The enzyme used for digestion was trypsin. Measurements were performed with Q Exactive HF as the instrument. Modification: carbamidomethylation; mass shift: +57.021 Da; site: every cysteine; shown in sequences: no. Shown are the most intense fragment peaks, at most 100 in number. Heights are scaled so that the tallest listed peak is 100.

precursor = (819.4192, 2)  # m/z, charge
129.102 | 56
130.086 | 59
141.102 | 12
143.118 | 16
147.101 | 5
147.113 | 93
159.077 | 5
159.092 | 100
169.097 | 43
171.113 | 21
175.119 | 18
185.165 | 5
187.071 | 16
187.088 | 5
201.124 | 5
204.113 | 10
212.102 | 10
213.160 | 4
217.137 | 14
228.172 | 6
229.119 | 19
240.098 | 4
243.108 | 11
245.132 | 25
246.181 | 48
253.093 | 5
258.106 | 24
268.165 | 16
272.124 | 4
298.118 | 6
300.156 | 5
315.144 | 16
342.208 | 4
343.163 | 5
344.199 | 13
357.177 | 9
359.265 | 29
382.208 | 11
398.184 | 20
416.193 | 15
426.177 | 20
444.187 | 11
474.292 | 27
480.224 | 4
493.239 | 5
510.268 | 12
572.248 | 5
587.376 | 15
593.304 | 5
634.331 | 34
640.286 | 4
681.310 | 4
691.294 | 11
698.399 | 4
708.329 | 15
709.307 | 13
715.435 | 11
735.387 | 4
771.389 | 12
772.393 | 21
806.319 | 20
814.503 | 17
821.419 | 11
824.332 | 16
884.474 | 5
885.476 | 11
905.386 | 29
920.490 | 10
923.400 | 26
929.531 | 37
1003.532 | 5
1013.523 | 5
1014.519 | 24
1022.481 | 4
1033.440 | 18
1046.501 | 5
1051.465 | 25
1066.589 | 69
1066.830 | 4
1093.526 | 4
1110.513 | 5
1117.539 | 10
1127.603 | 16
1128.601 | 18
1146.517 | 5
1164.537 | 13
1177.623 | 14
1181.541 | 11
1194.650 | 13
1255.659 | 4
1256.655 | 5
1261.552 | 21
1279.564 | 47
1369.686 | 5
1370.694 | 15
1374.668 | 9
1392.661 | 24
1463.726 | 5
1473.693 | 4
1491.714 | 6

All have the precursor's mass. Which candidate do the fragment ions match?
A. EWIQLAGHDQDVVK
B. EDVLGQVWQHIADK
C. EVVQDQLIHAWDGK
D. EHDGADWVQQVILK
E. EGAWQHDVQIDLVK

E.

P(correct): 99%
Explained peaks: 147.113 y1, 246.181 y2, 359.265 y3, 474.292 y4, 587.376 y5, 715.435 y6, 814.503 y7, 929.531 y8, 1066.589 y9, 1194.650 y10, 187.071 b2, 258.106 b3, 444.187 b4, 572.248 b5, 709.307 b6, 824.332 b7, 923.400 b8, 1051.465 b9, 1164.537 b10, 1279.564 b11, 640.286 b11(2+), 1392.661 b12, 1491.714 b13, 129.102 y1-H2O, 130.086 y1-NH3, 228.172 y2-H2O, 1177.623 y10-NH3, 240.098 b3-H2O, 426.177 b4-H2O, 691.294 b6-H2O, 806.319 b7-H2O, 905.386 b8-H2O, 1033.440 b9-H2O, 1261.552 b11-H2O, 159.077 a2, 416.193 a4, 681.310 a6, 1463.726 a13, 185.165 int. LV-CO, 201.124 int. ID-CO, 213.160 int. LV, 229.119 int. ID, 253.093 int. HD, 315.144 int. WQ, 343.163 int. DVQ, 357.177 int. QID, 480.224 int. QHDV, 159.092 immonium W